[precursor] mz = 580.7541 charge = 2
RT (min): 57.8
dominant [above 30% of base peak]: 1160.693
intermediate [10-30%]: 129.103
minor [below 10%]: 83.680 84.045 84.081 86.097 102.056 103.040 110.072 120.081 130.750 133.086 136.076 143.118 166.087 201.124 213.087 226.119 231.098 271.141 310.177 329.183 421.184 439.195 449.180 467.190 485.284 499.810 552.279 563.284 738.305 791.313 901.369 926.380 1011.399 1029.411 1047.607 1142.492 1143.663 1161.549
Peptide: EEEFHHYGL
Posterior probability: 45%
What each peak is:
84.045 Imm-E-H2O
86.097 Imm-L/I
102.056 a1
110.072 Imm-H
120.081 Imm-F
136.076 Imm-Y
231.098 a2
791.313 b6-H2O
1011.399 b8-H2O
1029.411 b8

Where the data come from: The biological material was derived from Homo sapiens. Conditions of this sample: material: xenograft tumor from NSG mouse; clinical group: acute myeloid leukemia; extract: MHC class I peptides. There was no protease digestion in this experiment. Instrument = Q Exactive HF.